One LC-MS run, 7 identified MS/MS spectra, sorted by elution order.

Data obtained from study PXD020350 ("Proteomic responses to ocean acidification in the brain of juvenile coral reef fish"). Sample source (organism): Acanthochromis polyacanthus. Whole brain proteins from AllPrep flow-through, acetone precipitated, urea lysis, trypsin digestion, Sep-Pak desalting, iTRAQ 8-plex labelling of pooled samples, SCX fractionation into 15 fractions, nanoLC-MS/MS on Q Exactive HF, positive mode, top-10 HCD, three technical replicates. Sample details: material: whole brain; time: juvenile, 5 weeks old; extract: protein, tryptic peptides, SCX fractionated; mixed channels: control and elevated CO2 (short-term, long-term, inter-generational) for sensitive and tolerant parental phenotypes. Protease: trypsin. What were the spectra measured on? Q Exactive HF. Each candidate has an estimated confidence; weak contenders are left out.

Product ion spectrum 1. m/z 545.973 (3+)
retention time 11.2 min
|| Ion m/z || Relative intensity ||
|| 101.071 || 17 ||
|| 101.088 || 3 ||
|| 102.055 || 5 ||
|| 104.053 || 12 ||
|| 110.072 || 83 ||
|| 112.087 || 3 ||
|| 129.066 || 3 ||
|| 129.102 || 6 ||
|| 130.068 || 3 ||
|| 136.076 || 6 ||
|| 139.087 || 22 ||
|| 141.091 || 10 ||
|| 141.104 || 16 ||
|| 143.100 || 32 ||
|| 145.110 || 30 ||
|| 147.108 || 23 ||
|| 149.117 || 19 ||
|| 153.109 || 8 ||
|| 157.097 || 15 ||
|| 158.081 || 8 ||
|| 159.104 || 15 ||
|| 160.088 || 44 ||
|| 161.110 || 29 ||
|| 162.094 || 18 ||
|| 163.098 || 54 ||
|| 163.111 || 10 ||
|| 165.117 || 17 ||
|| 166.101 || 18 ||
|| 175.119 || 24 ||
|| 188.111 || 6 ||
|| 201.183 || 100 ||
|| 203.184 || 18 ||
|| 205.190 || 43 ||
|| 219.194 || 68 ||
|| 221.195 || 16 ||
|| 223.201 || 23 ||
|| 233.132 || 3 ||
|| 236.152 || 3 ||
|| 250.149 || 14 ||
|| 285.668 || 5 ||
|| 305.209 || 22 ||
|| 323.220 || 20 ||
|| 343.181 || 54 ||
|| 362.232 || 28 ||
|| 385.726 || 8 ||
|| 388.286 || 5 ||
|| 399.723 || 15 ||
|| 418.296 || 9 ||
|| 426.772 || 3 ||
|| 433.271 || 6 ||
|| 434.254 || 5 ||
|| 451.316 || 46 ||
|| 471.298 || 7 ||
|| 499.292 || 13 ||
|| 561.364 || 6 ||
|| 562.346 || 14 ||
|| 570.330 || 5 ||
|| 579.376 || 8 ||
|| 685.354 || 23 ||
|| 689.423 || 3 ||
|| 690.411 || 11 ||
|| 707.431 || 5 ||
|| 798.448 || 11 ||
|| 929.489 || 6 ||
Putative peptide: (+304.21)-GHADLMQQK(+304.21) [secure]
Chemical formula: C56[13C]14H118N20[15N]2O20S
Calculated mass: 1634.9024 Da
Marked peaks: 451.316 y1 +K(+304.21); 579.376 y2 +Q; 707.431 y3 +Q; 362.232 b1 +(+304.21)-G; 499.292 b2 +H; 250.149 b2++; 570.330 b3 +A; 285.668 b3++; 685.354 b4 +D; 343.181 b4++; 798.448 b5 +L; 399.723 b5++; 929.489 b6 +M; 561.364 y2-H2O; 562.346 y2-NH3; 689.423 y3-H2O; 690.411 y3-NH3; 471.298 a2; 101.071 immonium Q; 104.053 immonium M; 110.072 immonium H; 305.209 whole tag

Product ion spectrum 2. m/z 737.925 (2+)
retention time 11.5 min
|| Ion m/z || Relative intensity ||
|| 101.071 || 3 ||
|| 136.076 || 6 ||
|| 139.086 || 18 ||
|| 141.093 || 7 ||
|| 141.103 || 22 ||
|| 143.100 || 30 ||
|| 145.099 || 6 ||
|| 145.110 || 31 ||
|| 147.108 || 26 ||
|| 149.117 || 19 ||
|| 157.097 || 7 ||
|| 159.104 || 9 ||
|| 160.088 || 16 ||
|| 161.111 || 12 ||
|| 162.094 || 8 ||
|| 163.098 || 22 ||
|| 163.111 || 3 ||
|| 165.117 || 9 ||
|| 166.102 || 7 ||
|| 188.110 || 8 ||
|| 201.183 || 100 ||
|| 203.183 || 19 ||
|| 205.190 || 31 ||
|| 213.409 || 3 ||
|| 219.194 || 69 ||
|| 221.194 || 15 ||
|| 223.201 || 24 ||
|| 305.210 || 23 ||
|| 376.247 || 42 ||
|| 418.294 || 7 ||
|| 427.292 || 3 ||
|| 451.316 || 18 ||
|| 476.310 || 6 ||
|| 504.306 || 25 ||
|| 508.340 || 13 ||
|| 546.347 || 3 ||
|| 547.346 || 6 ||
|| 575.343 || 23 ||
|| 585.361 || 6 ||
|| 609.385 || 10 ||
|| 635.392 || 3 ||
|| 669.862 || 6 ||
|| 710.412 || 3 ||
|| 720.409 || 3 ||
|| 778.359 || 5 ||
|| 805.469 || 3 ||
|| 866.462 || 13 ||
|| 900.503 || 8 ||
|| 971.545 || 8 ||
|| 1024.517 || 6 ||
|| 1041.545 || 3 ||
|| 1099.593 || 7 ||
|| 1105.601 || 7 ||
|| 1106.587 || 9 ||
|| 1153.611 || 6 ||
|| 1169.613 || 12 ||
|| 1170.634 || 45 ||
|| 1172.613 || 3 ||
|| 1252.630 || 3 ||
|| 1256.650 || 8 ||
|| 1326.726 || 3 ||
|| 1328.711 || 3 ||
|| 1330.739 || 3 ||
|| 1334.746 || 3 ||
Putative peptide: (+304.21)-AQAYQTGK(+304.21) [secure]
Chemical formula: C51[13C]14H107N17[15N]2O19
Calculated mass: 1473.8401 Da
Taxon: Acanthochromis polyacanthus
Marked peaks: 451.316 y1 +K(+304.21); 508.340 y2 +G; 609.385 y3 +T; 900.503 y5 +YQ; 971.545 y6 +A; 1099.593 y7 +Q; 376.247 b1 +(+304.21)-A; 504.306 b2 +Q; 575.343 b3 +A; 866.462 b5 +YQ; 476.310 a2; 547.346 a3; 101.071 immonium Q; 136.076 immonium Y; 305.210 whole tag

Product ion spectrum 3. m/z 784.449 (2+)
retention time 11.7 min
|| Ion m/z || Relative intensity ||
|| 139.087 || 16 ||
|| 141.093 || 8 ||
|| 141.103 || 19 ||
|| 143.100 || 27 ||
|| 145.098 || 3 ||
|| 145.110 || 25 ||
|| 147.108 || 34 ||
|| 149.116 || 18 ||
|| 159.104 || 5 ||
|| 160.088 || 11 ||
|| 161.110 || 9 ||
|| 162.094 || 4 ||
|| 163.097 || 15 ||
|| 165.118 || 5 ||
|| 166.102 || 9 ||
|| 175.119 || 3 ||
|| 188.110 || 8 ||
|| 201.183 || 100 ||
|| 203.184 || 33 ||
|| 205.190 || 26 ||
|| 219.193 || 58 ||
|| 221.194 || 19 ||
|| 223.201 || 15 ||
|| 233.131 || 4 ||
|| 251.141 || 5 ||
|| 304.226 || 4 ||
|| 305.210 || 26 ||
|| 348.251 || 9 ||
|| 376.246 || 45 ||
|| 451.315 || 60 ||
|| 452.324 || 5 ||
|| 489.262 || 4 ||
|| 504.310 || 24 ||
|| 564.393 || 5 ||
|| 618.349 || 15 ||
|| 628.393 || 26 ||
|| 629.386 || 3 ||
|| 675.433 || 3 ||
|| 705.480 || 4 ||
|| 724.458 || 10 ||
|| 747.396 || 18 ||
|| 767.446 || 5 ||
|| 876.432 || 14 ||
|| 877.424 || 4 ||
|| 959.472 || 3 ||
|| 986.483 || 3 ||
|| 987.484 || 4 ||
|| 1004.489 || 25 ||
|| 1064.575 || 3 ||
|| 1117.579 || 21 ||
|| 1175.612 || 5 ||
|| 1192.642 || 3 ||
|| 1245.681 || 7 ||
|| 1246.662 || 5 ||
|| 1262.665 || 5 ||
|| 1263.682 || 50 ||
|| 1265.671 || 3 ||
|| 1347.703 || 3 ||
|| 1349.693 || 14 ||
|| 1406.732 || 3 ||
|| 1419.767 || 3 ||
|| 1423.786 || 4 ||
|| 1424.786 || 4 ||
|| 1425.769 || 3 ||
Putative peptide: (+304.21)-AQNEEQIK(+304.21) [secure]
Chemical formula: C53[13C]14H114N18[15N]2O22
Calculated mass: 1566.8827 Da
Taxon: Acanthochromis polyacanthus
Marked peaks: 451.315 y1 +K(+304.21); 564.393 y2 +I; 1064.575 y6; 1192.642 y7 +Q; 376.246 b1 +(+304.21)-A; 504.310 b2 +Q; 618.349 b3 +N; 747.396 b4 +E; 876.432 b5 +E; 1004.489 b6 +Q; 1117.579 b7 +I; 675.433 y3-NH3; 1175.612 y7-NH3; 986.483 b6-H2O; 987.484 b6-NH3; 348.251 a1; 305.210 whole tag

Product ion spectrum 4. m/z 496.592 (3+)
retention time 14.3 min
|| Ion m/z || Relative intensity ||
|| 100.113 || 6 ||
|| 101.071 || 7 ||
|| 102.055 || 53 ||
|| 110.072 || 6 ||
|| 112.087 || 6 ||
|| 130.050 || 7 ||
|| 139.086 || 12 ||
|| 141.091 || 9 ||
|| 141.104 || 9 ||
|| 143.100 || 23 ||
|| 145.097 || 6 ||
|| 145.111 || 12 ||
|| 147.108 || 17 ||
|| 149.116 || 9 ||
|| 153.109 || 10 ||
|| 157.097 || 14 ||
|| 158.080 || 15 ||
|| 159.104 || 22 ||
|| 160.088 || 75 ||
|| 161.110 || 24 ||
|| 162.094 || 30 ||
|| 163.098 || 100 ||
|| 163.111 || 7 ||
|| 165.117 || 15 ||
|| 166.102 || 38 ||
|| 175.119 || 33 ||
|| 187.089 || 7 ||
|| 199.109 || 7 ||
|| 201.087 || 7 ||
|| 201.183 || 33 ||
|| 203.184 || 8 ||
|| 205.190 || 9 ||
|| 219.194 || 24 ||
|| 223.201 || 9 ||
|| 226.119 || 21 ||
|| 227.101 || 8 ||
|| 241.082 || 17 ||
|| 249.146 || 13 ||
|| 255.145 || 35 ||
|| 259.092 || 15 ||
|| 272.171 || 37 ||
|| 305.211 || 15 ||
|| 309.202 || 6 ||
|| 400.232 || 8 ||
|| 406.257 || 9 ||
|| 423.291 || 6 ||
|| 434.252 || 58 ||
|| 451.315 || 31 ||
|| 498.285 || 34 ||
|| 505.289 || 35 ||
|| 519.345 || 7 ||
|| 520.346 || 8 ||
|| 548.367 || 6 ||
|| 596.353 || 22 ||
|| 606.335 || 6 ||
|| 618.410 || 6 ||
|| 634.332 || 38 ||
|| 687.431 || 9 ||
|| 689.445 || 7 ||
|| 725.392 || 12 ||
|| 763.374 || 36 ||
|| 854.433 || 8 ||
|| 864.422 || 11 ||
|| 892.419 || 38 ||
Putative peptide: (+304.21)-EAEEEVPQPR [secure]
Chemical formula: C56[13C]7H102N17[15N]O23
Calculated mass: 1486.7570 Da
Taxon: Acanthochromis polyacanthus
Marked peaks: 175.119 y1 +R; 272.171 y2 +P; 400.232 y3 +Q; 249.146 y4++ +P; 596.353 y5 +V; 725.392 y6 +E; 854.433 y7 +E; 434.252 b1 +(+304.21)-E; 505.289 b2 +A; 634.332 b3 +E; 763.374 b4 +E; 892.419 b5 +E; 255.145 y2-NH3; 406.257 a1; 606.335 a3; 864.422 a5; 101.071 immonium Q; 102.055 immonium E; 112.087 immonium R-NH3; 305.211 whole tag

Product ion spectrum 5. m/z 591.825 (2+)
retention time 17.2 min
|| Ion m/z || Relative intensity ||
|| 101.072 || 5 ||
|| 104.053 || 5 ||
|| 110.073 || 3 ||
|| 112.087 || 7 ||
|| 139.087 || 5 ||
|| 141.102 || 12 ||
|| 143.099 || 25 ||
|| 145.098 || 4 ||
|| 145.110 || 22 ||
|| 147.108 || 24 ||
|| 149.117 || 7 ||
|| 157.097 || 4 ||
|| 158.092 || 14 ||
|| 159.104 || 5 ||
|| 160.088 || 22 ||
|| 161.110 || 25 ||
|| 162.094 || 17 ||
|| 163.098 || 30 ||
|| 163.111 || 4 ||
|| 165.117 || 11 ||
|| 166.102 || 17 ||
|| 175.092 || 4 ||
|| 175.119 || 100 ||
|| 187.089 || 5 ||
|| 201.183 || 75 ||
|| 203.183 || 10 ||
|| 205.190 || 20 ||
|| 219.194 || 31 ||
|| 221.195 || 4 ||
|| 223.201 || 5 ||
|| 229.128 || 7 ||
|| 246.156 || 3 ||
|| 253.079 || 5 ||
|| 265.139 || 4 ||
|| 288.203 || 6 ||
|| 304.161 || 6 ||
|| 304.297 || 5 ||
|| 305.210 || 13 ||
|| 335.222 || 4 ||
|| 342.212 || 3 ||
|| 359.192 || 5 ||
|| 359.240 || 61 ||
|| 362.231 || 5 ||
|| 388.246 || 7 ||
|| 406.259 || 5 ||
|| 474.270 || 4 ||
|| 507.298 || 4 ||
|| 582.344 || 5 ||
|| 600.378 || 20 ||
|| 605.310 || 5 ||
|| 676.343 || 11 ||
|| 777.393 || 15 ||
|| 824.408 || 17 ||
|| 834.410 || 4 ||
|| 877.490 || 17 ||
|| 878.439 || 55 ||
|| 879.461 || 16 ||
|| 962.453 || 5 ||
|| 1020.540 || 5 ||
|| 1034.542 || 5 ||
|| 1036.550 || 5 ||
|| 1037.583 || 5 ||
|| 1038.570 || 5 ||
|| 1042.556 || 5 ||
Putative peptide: (+304.21)-TTAMDLAR [secure]
Chemical formula: C42[13C]7H87N14[15N]O16S
Calculated mass: 1181.6381 Da
Marked peaks: 175.119 y1 +R; 246.156 y2 +A; 359.240 y3 +L; 474.270 y4 +D; 605.310 y5 +M; 676.343 y6 +A; 777.393 y7 +T; 406.259 b1 +(+304.21)-T; 824.408 b5; 158.092 y1-NH3; 229.128 y2-NH3; 342.212 y3-NH3; 104.053 immonium M; 112.087 immonium R-NH3; 305.210 whole tag

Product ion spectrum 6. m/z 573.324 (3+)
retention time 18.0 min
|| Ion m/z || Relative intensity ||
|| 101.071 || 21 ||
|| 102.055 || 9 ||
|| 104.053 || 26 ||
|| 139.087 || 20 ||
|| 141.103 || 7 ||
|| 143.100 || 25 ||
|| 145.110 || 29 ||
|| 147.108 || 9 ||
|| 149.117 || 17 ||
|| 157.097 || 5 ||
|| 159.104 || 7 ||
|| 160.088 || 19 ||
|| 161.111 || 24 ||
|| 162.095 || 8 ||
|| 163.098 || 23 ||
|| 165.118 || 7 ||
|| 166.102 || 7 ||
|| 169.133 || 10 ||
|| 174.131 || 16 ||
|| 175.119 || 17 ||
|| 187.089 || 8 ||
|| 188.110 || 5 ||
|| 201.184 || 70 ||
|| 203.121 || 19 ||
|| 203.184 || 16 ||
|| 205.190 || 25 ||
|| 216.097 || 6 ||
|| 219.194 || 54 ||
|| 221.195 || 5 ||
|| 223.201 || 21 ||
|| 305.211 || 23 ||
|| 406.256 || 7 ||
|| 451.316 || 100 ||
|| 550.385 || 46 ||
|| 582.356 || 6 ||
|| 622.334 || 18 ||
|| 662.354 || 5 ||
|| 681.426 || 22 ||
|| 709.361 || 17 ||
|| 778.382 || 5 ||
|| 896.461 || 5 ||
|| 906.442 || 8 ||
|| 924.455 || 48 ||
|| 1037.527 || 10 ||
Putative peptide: (+304.21)-TSESSQLMVK(+304.21) [secure]
Chemical formula: C59[13C]14H128N18[15N]2O24S
Calculated mass: 1716.9541 Da
Taxon: Acanthochromis polyacanthus
Marked peaks: 451.316 y1 +K(+304.21); 550.385 y2 +V; 681.426 y3 +M; 406.256 b1 +(+304.21)-T; 622.334 b3 +SE; 709.361 b4 +S; 924.455 b6 +SQ; 1037.527 b7 +L; 778.382 b5-H2O; 906.442 b6-H2O; 896.461 a6; 101.071 immonium Q; 102.055 immonium E; 104.053 immonium M; 305.211 whole tag

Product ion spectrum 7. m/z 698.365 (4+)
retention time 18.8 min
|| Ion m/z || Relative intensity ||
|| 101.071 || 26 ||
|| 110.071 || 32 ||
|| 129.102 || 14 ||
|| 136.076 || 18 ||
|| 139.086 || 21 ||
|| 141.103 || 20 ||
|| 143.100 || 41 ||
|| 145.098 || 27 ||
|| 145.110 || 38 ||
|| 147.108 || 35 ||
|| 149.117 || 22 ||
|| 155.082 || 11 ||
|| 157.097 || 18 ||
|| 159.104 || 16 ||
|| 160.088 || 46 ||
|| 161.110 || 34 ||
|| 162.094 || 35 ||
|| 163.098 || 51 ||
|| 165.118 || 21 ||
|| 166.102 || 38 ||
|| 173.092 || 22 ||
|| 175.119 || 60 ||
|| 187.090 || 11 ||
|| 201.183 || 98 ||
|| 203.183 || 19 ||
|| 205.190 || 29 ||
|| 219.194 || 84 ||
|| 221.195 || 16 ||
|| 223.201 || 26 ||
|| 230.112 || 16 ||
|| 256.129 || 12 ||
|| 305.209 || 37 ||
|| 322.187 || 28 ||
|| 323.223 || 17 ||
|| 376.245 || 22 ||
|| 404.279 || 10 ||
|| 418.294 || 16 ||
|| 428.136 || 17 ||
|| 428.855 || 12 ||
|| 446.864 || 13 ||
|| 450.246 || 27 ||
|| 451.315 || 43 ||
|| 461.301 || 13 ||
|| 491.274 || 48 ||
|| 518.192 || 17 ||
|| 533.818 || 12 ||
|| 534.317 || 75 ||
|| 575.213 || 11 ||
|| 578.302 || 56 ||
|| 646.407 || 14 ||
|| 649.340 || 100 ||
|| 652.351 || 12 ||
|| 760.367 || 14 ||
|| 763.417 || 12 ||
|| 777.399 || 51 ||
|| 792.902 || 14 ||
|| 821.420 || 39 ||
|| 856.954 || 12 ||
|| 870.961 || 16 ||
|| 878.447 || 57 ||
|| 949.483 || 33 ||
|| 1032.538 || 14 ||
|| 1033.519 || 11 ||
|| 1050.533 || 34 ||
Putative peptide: (+304.21)-ADSGK(+304.21)PSSMDGVTATQAQQFR [secure]
Chemical formula: C103[13C]14H192N34[15N]2O40S
Calculated mass: 2789.4228 Da
Marked peaks: 175.119 y1 +R; 322.187 y2 +F; 450.246 y3 +Q; 649.340 y5 +AQ; 777.399 y6 +Q; 878.447 y7 +T; 949.483 y8 +A; 1050.533 y9 +T; 376.245 b1 +(+304.21)-A; 491.274 b2 +D; 578.302 b3 +S; 534.317 b5++ +GK(+304.21); 821.420 b11++; 870.961 b12++ +V; 760.367 y6-NH3; 518.192 internal-PSSMD; 575.213 internal-PSSMDG; 101.071 immonium Q